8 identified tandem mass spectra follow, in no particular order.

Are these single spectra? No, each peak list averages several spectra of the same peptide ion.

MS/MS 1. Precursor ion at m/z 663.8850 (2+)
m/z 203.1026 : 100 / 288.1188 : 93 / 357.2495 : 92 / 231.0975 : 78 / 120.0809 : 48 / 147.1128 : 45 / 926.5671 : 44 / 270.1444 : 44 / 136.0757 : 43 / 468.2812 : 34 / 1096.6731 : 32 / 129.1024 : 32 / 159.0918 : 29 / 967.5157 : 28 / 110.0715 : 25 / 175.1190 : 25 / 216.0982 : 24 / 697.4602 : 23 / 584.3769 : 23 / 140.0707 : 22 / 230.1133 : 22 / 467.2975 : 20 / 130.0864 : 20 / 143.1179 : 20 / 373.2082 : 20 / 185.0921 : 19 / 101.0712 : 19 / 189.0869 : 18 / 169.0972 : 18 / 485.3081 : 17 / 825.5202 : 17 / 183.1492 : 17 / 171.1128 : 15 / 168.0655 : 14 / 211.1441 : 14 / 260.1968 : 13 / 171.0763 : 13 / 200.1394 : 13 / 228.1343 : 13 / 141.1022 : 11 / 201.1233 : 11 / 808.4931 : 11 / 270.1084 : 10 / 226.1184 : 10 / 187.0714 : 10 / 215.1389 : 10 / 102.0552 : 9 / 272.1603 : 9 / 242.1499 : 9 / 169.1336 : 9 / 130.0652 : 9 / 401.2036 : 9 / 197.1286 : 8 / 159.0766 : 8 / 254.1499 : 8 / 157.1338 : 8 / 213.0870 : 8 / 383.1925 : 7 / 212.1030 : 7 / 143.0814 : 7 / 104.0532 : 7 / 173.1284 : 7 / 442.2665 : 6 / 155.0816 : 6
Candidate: TEGLTQLVQPLK
P(correct): 99%
Mods: none
Monoisotopic mass: 1325.7555 Da
Order not shown by the fragments: T1-E2
Peaks accounted for:
m/z 203.1026 : 100 (a2) / 288.1188 : 93 (b3) / 357.2495 : 92 (y3) / 231.0975 : 78 (b2) / 120.0809 : 48 (?) / 147.1128 : 45 (y1) / 926.5671 : 44 (y8) / 270.1444 : 44 (?) / 136.0757 : 43 (?) / 468.2812 : 34 (y4-NH3) / 1096.6731 : 32 (y10) / 129.1024 : 32 (y1-H2O) / 159.0918 : 29 (?) / 967.5157 : 28 (?) / 110.0715 : 25 (?) / 175.1190 : 25 (?) / 216.0982 : 24 (?) / 697.4602 : 23 (y6) / 584.3769 : 23 (y5) / 140.0707 : 22 (?) / 230.1133 : 22 (int TQ) / 467.2975 : 20 (y4-H2O) / 130.0864 : 20 (y1-NH3) / 143.1179 : 20 (int GL-CO) / 373.2082 : 20 (a4) / 185.0921 : 19 (?) / 101.0712 : 19 (immonium Q) / 189.0869 : 18 (?) / 169.0972 : 18 (?) / 485.3081 : 17 (y4) / 825.5202 : 17 (y7) / 183.1492 : 17 (int PL-CO) / 171.1128 : 15 (int GL) / 168.0655 : 14 (?) / 211.1441 : 14 (int PL) / 260.1968 : 13 (y2) / 171.0763 : 13 (?) / 200.1394 : 13 (int VQ-CO) / 228.1343 : 13 (int VQ) / 141.1022 : 11 (?) / 201.1233 : 11 (?) / 808.4931 : 11 (y7-NH3) / 270.1084 : 10 (b3-H2O) / 226.1184 : 10 (int QP) / 187.0714 : 10 (int EG) / 215.1389 : 10 (int LT) / 102.0552 : 9 (immonium E) / 272.1603 : 9 (int GLT) / 242.1499 : 9 (int QL) / 169.1336 : 9 (?) / 130.0652 : 9 (?) / 401.2036 : 9 (b4) / 197.1286 : 8 (int LT-H2O) / 159.0766 : 8 (int EG-CO) / 254.1499 : 8 (int GLT-H2O) / 157.1338 : 8 (?) / 213.0870 : 8 (b2-H2O) / 383.1925 : 7 (b4-H2O) / 212.1030 : 7 (int TQ-H2O) / 143.0814 : 7 (?) / 104.0532 : 7 (?) / 173.1284 : 7 (?) / 442.2665 : 6 (int TQLV) / 155.0816 : 6 (?)

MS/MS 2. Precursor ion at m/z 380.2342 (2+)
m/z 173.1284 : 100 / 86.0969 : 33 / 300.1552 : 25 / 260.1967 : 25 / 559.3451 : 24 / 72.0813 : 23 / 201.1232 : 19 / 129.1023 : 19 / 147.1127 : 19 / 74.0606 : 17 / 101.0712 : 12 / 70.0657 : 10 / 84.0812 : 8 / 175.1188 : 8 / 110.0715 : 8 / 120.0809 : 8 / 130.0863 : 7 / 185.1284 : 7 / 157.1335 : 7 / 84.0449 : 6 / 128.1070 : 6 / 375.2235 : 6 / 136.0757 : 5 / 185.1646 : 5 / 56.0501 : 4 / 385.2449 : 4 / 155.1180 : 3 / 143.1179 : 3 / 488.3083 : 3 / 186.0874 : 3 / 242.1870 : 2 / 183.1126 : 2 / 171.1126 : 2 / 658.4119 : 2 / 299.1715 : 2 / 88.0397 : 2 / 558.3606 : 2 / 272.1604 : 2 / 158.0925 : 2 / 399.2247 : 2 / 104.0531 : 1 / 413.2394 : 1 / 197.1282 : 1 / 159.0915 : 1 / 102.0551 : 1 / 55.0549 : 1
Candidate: TVALDIK
P(correct): 99%
Mods: none
Monoisotopic mass: 758.4538 Da
Order not shown by the fragments: none
Peaks accounted for:
m/z 173.1284 : 100 (a2) / 86.0969 : 33 (immonium L/I) / 300.1552 : 25 (int ALD) / 260.1967 : 25 (y2) / 559.3451 : 24 (y5) / 72.0813 : 23 (immonium V) / 201.1232 : 19 (b2) / 129.1023 : 19 (y1-H2O) / 147.1127 : 19 (y1) / 74.0606 : 17 (a1) / 101.0712 : 12 (?) / 70.0657 : 10 (?) / 84.0812 : 8 (immonium K-NH3) / 175.1188 : 8 (?) / 110.0715 : 8 (?) / 120.0809 : 8 (?) / 130.0863 : 7 (y1-NH3) / 185.1284 : 7 (int AL) / 157.1335 : 7 (int AL-CO) / 84.0449 : 6 (?) / 128.1070 : 6 (?) / 375.2235 : 6 (y3) / 136.0757 : 5 (?) / 185.1646 : 5 (?) / 56.0501 : 4 (?) / 385.2449 : 4 (b4) / 155.1180 : 3 (?) / 143.1179 : 3 (int VA-CO) / 488.3083 : 3 (y4) / 186.0874 : 3 (?) / 242.1870 : 2 (y2-H2O) / 183.1126 : 2 (b2-H2O) / 171.1126 : 2 (int VA) / 658.4119 : 2 (y6) / 299.1715 : 2 (?) / 88.0397 : 2 (immonium D) / 558.3606 : 2 (?) / 272.1604 : 2 (b3) / 158.0925 : 2 (?) / 399.2247 : 2 (int VALD) / 104.0531 : 1 (?) / 413.2394 : 1 (int ALDI) / 197.1282 : 1 (?) / 159.0915 : 1 (?) / 102.0551 : 1 (?) / 55.0549 : 1 (?)

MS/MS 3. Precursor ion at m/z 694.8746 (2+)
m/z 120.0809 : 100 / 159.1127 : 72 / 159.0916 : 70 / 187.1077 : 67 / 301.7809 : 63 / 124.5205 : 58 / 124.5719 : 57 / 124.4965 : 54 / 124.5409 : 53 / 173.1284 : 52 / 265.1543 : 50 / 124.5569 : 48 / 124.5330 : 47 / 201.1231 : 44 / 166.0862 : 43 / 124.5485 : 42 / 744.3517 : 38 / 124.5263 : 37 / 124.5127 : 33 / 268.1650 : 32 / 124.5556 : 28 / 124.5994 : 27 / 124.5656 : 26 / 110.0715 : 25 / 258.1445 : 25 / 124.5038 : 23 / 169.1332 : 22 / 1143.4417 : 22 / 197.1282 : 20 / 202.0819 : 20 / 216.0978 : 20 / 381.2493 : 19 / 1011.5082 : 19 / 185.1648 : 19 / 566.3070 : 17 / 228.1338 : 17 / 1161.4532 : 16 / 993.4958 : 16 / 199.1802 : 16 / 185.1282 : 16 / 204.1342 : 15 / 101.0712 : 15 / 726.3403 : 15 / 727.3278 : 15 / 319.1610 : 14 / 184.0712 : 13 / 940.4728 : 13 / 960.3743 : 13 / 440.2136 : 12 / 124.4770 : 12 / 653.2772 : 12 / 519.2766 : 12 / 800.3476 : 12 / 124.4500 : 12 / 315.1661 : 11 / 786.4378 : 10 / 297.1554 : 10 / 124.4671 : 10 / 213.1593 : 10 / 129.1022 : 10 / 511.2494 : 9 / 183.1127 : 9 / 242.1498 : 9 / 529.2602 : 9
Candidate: SVAEAANTPVALVF
P(correct): 99%
Mods: none
Monoisotopic mass: 1387.7347 Da
Order not shown by the fragments: S1-V2, E4-A6, N7-T8, P9-V10
Peaks accounted for:
m/z 120.0809 : 100 (immonium F) / 159.1127 : 72 (a2) / 159.0916 : 70 (?) / 187.1077 : 67 (b2) / 301.7809 : 63 (?) / 124.5205 : 58 (?) / 124.5719 : 57 (?) / 124.4965 : 54 (?) / 124.5409 : 53 (?) / 173.1284 : 52 (?) / 265.1543 : 50 (y2) / 124.5569 : 48 (?) / 124.5330 : 47 (?) / 201.1231 : 44 (?) / 166.0862 : 43 (y1) / 124.5485 : 42 (?) / 744.3517 : 38 (b8) / 124.5263 : 37 (?) / 124.5127 : 33 (?) / 268.1650 : 32 (int PVA) / 124.5556 : 28 (?) / 124.5994 : 27 (?) / 124.5656 : 26 (?) / 110.0715 : 25 (?) / 258.1445 : 25 (b3) / 124.5038 : 23 (?) / 169.1332 : 22 (?) / 1143.4417 : 22 (?) / 197.1282 : 20 (?) / 202.0819 : 20 (?) / 216.0978 : 20 (?) / 381.2493 : 19 (int PVAL) / 1011.5082 : 19 (b11) / 185.1648 : 19 (?) / 566.3070 : 17 (?) / 228.1338 : 17 (?) / 1161.4532 : 16 (?) / 993.4958 : 16 (b11-H2O) / 199.1802 : 16 (?) / 185.1282 : 16 (?) / 204.1342 : 15 (?) / 101.0712 : 15 (?) / 726.3403 : 15 (b8-H2O) / 727.3278 : 15 (b8-NH3) / 319.1610 : 14 (?) / 184.0712 : 13 (?) / 940.4728 : 13 (b10) / 960.3743 : 13 (?) / 440.2136 : 12 (b5-H2O) / 124.4770 : 12 (?) / 653.2772 : 12 (?) / 519.2766 : 12 (?) / 800.3476 : 12 (?) / 124.4500 : 12 (?) / 315.1661 : 11 (?) / 786.4378 : 10 (?) / 297.1554 : 10 (?) / 124.4671 : 10 (?) / 213.1593 : 10 (?) / 129.1022 : 10 (?) / 511.2494 : 9 (b6-H2O) / 183.1127 : 9 (?) / 242.1498 : 9 (?) / 529.2602 : 9 (b6)

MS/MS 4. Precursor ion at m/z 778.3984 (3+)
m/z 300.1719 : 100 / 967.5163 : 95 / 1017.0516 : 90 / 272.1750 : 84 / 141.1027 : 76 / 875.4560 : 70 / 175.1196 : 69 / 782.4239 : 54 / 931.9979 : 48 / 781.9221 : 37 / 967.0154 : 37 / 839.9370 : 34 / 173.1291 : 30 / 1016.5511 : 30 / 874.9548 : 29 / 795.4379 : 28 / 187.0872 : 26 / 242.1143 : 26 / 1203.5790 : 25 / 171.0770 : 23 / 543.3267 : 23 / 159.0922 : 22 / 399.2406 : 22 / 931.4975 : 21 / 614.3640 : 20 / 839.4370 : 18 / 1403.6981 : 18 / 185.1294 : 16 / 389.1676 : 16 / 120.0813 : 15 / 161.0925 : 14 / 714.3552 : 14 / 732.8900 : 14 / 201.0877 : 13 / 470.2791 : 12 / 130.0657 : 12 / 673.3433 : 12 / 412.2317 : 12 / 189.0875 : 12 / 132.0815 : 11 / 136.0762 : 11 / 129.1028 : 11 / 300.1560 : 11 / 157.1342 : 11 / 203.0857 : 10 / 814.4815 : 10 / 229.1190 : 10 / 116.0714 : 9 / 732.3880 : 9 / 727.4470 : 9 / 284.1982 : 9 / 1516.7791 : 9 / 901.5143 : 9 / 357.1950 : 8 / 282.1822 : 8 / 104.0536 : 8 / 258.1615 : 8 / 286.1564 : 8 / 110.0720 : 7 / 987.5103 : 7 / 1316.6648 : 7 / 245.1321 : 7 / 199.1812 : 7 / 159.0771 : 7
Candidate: TSAEIAMILSISENTVNFHQK
P(correct): 90%
Mods: none
Monoisotopic mass: 2332.1733 Da
Order not shown by the fragments: T1-S2, A3-E4, I5-I8, S12-E13, N14-V16, N17-F18, H19-K21
Peaks accounted for:
m/z 300.1719 : 100 (?) / 967.5163 : 95 (?) / 1017.0516 : 90 (?) / 272.1750 : 84 (?) / 141.1027 : 76 (?) / 875.4560 : 70 (?) / 175.1196 : 69 (?) / 782.4239 : 54 (?) / 931.9979 : 48 (?) / 781.9221 : 37 (?) / 967.0154 : 37 (?) / 839.9370 : 34 (?) / 173.1291 : 30 (?) / 1016.5511 : 30 (?) / 874.9548 : 29 (?) / 795.4379 : 28 (?) / 187.0872 : 26 (?) / 242.1143 : 26 (b3-H2O) / 1203.5790 : 25 (y10) / 171.0770 : 23 (b2-H2O) / 543.3267 : 23 (?) / 159.0922 : 22 (?) / 399.2406 : 22 (?) / 931.4975 : 21 (?) / 614.3640 : 20 (?) / 839.4370 : 18 (?) / 1403.6981 : 18 (y12) / 185.1294 : 16 (?) / 389.1676 : 16 (b4) / 120.0813 : 15 (immonium F) / 161.0925 : 14 (a2) / 714.3552 : 14 (?) / 732.8900 : 14 (?) / 201.0877 : 13 (?) / 470.2791 : 12 (?) / 130.0657 : 12 (?) / 673.3433 : 12 (y5) / 412.2317 : 12 (y3) / 189.0875 : 12 (b2) / 132.0815 : 11 (?) / 136.0762 : 11 (?) / 129.1028 : 11 (y1-H2O) / 300.1560 : 11 (?) / 157.1342 : 11 (?) / 203.0857 : 10 (?) / 814.4815 : 10 (?) / 229.1190 : 10 (?) / 116.0714 : 9 (?) / 732.3880 : 9 (?) / 727.4470 : 9 (?) / 284.1982 : 9 (?) / 1516.7791 : 9 (y13) / 901.5143 : 9 (?) / 357.1950 : 8 (?) / 282.1822 : 8 (?) / 104.0536 : 8 (immonium M) / 258.1615 : 8 (?) / 286.1564 : 8 (?) / 110.0720 : 7 (immonium H) / 987.5103 : 7 (y8) / 1316.6648 : 7 (y11) / 245.1321 : 7 (?) / 199.1812 : 7 (?) / 159.0771 : 7 (?)

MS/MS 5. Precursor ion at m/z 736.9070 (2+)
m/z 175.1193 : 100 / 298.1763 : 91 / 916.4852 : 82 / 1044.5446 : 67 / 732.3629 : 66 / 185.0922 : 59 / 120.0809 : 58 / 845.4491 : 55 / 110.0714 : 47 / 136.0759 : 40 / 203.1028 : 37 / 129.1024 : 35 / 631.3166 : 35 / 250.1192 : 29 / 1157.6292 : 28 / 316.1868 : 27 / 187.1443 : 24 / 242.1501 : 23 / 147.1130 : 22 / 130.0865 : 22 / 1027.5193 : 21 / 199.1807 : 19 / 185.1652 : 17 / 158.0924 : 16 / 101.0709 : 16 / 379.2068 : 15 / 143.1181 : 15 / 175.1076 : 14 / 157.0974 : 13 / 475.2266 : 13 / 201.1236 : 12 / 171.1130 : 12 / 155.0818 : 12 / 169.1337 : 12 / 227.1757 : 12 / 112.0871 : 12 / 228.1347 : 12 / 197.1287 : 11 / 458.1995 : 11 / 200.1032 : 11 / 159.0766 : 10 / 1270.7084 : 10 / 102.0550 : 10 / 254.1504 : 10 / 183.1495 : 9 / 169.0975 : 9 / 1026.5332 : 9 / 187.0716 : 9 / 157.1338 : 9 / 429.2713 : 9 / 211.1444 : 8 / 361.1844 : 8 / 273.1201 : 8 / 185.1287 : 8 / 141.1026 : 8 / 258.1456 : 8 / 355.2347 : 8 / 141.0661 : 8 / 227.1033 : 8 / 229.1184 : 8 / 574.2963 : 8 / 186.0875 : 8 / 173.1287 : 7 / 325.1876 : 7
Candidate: TTLLQAITGVNADR
P(correct): 99%
Mods: none
Monoisotopic mass: 1471.7995 Da
Order not shown by the fragments: A12-D13
Peaks accounted for:
m/z 175.1193 : 100 (y1) / 298.1763 : 91 (b3-H2O) / 916.4852 : 82 (y9) / 1044.5446 : 67 (y10) / 732.3629 : 66 (y7) / 185.0922 : 59 (b2-H2O) / 120.0809 : 58 (?) / 845.4491 : 55 (y8) / 110.0714 : 47 (?) / 136.0759 : 40 (?) / 203.1028 : 37 (b2) / 129.1024 : 35 (int GV-CO) / 631.3166 : 35 (y6) / 250.1192 : 29 (?) / 1157.6292 : 28 (y11) / 316.1868 : 27 (b3) / 187.1443 : 24 (?) / 242.1501 : 23 (int LQ) / 147.1130 : 22 (?) / 130.0865 : 22 (?) / 1027.5193 : 21 (y10-NH3) / 199.1807 : 19 (int LL-CO) / 185.1652 : 17 (?) / 158.0924 : 16 (y1-NH3) / 101.0709 : 16 (immonium Q) / 379.2068 : 15 (?) / 143.1181 : 15 (?) / 175.1076 : 14 (a2) / 157.0974 : 13 (int GV) / 475.2266 : 13 (y4) / 201.1236 : 12 (?) / 171.1130 : 12 (?) / 155.0818 : 12 (?) / 169.1337 : 12 (?) / 227.1757 : 12 (int LL) / 112.0871 : 12 (immonium R-NH3) / 228.1347 : 12 (?) / 197.1287 : 11 (?) / 458.1995 : 11 (y4-NH3) / 200.1032 : 11 (int QA) / 159.0766 : 10 (int TG) / 1270.7084 : 10 (y12) / 102.0550 : 10 (?) / 254.1504 : 10 (?) / 183.1495 : 9 (?) / 169.0975 : 9 (?) / 1026.5332 : 9 (y10-H2O) / 187.0716 : 9 (int AD) / 157.1338 : 9 (int AI-CO) / 429.2713 : 9 (b4) / 211.1444 : 8 (?) / 361.1844 : 8 (y3) / 273.1201 : 8 (y2-NH3) / 185.1287 : 8 (int AI) / 141.1026 : 8 (?) / 258.1456 : 8 (int TGV) / 355.2347 : 8 (int LLQ) / 141.0661 : 8 (int TG-H2O) / 227.1033 : 8 (?) / 229.1184 : 8 (?) / 574.2963 : 8 (y5) / 186.0875 : 8 (int NA) / 173.1287 : 7 (?) / 325.1876 : 7 (?)

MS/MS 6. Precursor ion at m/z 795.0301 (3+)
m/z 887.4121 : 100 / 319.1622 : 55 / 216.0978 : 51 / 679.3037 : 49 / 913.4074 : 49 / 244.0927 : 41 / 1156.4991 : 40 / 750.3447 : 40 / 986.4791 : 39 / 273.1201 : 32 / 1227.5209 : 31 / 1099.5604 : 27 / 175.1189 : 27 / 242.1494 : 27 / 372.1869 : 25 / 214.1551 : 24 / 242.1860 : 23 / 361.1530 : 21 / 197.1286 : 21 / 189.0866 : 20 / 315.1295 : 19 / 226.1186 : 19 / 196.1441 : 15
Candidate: TSYSEFLSQLAN[Deamidated]QYASC[Carbamidomethyl]LKGD
P(correct): 90%
Mods: deamidation on N12 and carbamidomethylation on C17
Monoisotopic mass: 2382.0686 Da
Order not shown by the fragments: T1-S2, Y3-L10, N12-Q13, S16-L18, K19-D21
Peaks accounted for:
m/z 887.4121 : 100 (?) / 319.1622 : 55 (y3) / 216.0978 : 51 (?) / 679.3037 : 49 (y6) / 913.4074 : 49 (y8) / 244.0927 : 41 (?) / 1156.4991 : 40 (y10) / 750.3447 : 40 (y7) / 986.4791 : 39 (?) / 273.1201 : 32 (?) / 1227.5209 : 31 (y11) / 1099.5604 : 27 (?) / 175.1189 : 27 (?) / 242.1494 : 27 (?) / 372.1869 : 25 (?) / 214.1551 : 24 (?) / 242.1860 : 23 (?) / 361.1530 : 21 (int SC[Carbamidomethyl]L) / 197.1286 : 21 (?) / 189.0866 : 20 (b2) / 315.1295 : 19 (int AN[Deamidated]Q) / 226.1186 : 19 (?) / 196.1441 : 15 (?)

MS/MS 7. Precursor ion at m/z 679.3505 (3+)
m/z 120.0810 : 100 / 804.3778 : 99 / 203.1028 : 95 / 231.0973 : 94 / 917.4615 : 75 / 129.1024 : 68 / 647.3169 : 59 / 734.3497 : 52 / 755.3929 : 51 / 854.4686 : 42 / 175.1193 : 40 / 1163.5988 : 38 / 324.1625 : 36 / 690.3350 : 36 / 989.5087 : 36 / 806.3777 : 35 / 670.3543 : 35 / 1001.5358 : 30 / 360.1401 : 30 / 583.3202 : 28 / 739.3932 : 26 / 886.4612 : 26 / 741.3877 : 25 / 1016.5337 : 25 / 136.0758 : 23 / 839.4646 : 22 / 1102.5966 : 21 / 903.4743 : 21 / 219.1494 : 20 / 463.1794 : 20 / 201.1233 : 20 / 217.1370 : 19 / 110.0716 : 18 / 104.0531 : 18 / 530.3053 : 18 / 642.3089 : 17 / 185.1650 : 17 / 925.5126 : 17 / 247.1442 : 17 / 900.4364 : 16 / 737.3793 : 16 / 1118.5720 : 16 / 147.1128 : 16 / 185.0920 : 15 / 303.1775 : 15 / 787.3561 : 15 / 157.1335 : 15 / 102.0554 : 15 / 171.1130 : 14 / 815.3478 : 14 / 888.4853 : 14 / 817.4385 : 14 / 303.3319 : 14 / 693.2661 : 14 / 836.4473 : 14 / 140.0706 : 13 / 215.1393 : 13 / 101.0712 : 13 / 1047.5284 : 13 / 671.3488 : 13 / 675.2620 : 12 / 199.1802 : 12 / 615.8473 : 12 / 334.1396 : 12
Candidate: TEEFDAIKIALASPDM[Oxidation]IR
P(correct): 99%
Mods: oxidation on M16
Monoisotopic mass: 2035.0296 Da
Order not shown by the fragments: T1-E2, F4-A6, L11-A12, P14-I17
Peaks accounted for:
m/z 120.0810 : 100 (immonium F) / 804.3778 : 99 (?) / 203.1028 : 95 (a2) / 231.0973 : 94 (b2) / 917.4615 : 75 (?) / 129.1024 : 68 (?) / 647.3169 : 59 (y5) / 734.3497 : 52 (y6) / 755.3929 : 51 (?) / 854.4686 : 42 (y8-CH4SO) / 175.1193 : 40 (y1) / 1163.5988 : 38 (?) / 324.1625 : 36 (y5^2) / 690.3350 : 36 (?) / 989.5087 : 36 (y9) / 806.3777 : 35 (?) / 670.3543 : 35 (y6-CH4SO) / 1001.5358 : 30 (?) / 360.1401 : 30 (b3) / 583.3202 : 28 (y5-CH4SO) / 739.3932 : 26 (?) / 886.4612 : 26 (?) / 741.3877 : 25 (y7-CH4SO) / 1016.5337 : 25 (?) / 136.0758 : 23 (?) / 839.4646 : 22 (?) / 1102.5966 : 21 (y10) / 903.4743 : 21 (y16^2) / 219.1494 : 20 (?) / 463.1794 : 20 (int EFDA) / 201.1233 : 20 (?) / 217.1370 : 19 (?) / 110.0716 : 18 (?) / 104.0531 : 18 (immonium M) / 530.3053 : 18 (?) / 642.3089 : 17 (?) / 185.1650 : 17 (?) / 925.5126 : 17 (y9-CH4SO) / 247.1442 : 17 (?) / 900.4364 : 16 (?) / 737.3793 : 16 (?) / 1118.5720 : 16 (b10) / 147.1128 : 16 (?) / 185.0920 : 15 (int SP) / 303.1775 : 15 (?) / 787.3561 : 15 (?) / 157.1335 : 15 (?) / 102.0554 : 15 (immonium E) / 171.1130 : 14 (?) / 815.3478 : 14 (?) / 888.4853 : 14 (?) / 817.4385 : 14 (?) / 303.3319 : 14 (?) / 693.2661 : 14 (b6) / 836.4473 : 14 (?) / 140.0706 : 13 (?) / 215.1393 : 13 (?) / 101.0712 : 13 (?) / 1047.5284 : 13 (b9) / 671.3488 : 13 (y6-CH4SO+i) / 675.2620 : 12 (b6-H2O) / 199.1802 : 12 (?) / 615.8473 : 12 (y11^2) / 334.1396 : 12 (int FDA)

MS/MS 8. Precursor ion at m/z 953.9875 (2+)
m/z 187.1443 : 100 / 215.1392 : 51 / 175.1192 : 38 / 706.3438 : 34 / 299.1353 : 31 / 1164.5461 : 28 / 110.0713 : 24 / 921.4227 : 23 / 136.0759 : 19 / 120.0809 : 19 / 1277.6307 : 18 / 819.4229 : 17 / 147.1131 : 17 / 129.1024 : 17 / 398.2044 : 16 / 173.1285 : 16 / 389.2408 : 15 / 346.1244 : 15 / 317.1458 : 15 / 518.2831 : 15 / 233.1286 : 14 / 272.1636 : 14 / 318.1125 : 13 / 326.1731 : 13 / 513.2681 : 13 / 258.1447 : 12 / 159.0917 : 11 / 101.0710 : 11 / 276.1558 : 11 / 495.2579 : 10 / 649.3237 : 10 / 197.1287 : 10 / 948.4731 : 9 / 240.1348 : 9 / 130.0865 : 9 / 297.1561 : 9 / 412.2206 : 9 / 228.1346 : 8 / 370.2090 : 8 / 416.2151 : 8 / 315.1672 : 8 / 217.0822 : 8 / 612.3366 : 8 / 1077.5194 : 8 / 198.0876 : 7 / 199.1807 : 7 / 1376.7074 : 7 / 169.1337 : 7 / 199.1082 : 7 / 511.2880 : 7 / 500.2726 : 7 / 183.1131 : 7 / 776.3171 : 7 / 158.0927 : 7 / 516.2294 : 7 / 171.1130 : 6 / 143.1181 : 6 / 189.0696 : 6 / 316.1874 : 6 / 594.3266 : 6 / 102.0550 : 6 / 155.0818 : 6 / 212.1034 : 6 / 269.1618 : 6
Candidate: TLTGGTVISEEIGMELEK
P(correct): 99%
Mods: none
Monoisotopic mass: 1905.9605 Da
Order not shown by the fragments: T1-L2, G4-T6
Peaks accounted for:
m/z 187.1443 : 100 (a2) / 215.1392 : 51 (b2) / 175.1192 : 38 (?) / 706.3438 : 34 (y6) / 299.1353 : 31 (?) / 1164.5461 : 28 (y10) / 110.0713 : 24 (?) / 921.4227 : 23 (?) / 136.0759 : 19 (?) / 120.0809 : 19 (?) / 1277.6307 : 18 (y11) / 819.4229 : 17 (y7) / 147.1131 : 17 (y1) / 129.1024 : 17 (y1-H2O) / 398.2044 : 16 (?) / 173.1285 : 16 (?) / 389.2408 : 15 (y3) / 346.1244 : 15 (int SEE) / 317.1458 : 15 (int TGGT) / 518.2831 : 15 (y4) / 233.1286 : 14 (?) / 272.1636 : 14 (int LTG) / 318.1125 : 13 (int GME) / 326.1731 : 13 (?) / 513.2681 : 13 (b6-H2O) / 258.1447 : 12 (y2-H2O) / 159.0917 : 11 (?) / 101.0710 : 11 (?) / 276.1558 : 11 (y2) / 495.2579 : 10 (?) / 649.3237 : 10 (y5) / 197.1287 : 10 (b2-H2O) / 948.4731 : 9 (y8) / 240.1348 : 9 (?) / 130.0865 : 9 (y1-NH3) / 297.1561 : 9 (?) / 412.2206 : 9 (b5-H2O) / 228.1346 : 8 (?) / 370.2090 : 8 (?) / 416.2151 : 8 (?) / 315.1672 : 8 (int GGTV) / 217.0822 : 8 (int SE) / 612.3366 : 8 (b7-H2O) / 1077.5194 : 8 (y9) / 198.0876 : 7 (?) / 199.1807 : 7 (?) / 1376.7074 : 7 (y12) / 169.1337 : 7 (?) / 199.1082 : 7 (?) / 511.2880 : 7 (?) / 500.2726 : 7 (y4-H2O) / 183.1131 : 7 (?) / 776.3171 : 7 (?) / 158.0927 : 7 (?) / 516.2294 : 7 (?) / 171.1130 : 6 (int IG) / 143.1181 : 6 (int IG-CO) / 189.0696 : 6 (int GM) / 316.1874 : 6 (b3) / 594.3266 : 6 (?) / 102.0550 : 6 (immonium E) / 155.0818 : 6 (?) / 212.1034 : 6 (?) / 269.1618 : 6 (?)

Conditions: Organism(s): Escherichia coli. Fragmentation mode: HCD.